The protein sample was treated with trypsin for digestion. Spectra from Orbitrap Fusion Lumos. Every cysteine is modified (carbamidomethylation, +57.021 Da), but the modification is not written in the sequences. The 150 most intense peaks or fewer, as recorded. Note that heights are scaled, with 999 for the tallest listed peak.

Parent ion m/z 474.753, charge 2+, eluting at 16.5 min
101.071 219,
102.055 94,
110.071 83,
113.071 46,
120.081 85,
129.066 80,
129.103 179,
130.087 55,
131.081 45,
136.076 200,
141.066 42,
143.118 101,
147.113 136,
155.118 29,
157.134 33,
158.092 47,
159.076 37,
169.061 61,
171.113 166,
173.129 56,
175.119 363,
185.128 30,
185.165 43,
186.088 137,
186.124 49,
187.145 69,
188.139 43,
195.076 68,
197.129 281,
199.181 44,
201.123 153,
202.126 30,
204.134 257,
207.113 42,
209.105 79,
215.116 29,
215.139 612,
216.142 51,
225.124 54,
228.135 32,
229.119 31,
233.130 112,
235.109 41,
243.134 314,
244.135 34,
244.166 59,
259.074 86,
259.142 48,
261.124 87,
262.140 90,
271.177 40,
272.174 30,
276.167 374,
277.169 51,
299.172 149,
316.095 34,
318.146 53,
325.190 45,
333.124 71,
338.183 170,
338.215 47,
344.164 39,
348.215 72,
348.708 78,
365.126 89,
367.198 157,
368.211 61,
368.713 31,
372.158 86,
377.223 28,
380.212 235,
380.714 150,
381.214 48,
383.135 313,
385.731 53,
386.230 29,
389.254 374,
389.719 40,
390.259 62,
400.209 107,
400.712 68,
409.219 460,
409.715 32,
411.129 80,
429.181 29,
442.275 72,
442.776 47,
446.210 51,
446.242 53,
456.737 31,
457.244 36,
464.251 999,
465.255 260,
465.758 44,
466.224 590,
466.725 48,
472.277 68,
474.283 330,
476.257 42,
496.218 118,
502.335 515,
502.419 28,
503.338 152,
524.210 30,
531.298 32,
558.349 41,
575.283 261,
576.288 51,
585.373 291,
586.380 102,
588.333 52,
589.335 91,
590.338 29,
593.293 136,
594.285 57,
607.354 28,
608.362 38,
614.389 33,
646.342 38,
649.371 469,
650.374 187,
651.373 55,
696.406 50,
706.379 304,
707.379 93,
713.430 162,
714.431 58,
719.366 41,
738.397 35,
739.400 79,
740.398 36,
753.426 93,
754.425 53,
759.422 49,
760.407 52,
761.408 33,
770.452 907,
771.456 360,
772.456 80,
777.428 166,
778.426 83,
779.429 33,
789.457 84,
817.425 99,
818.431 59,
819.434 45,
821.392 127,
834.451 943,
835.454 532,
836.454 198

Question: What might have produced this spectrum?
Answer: EILEPYGK
Estimated confidence: confident, 99%
Runners-up: none

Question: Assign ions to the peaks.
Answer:
ion	m/z
a1	102.055
y1-H2O	129.103
y1-NH3	130.087
Y immonium	136.076
y1	147.113
y2-H2O	186.124
y2	204.134
a2	215.139
a2 isotope	216.142
b2-H2O	225.124
b2	243.134
b2 isotope	244.135
PYG internal	318.146
y3	367.198
y4-H2O	446.242
y4	464.251
y4 isotope	465.255
y5-H2O	575.283
y5-H2O isotope	576.288
y5	593.293
y6	706.379
y6 isotope	707.379
Another precursor seems to contribute: IGQM(+15.99)LLTR (2+), giving b2 171.113, y1 175.119, y2 276.167, b3 299.172, y3 389.254, b4 446.210, y4 502.335, y5 649.371, y6 777.428, y7 834.451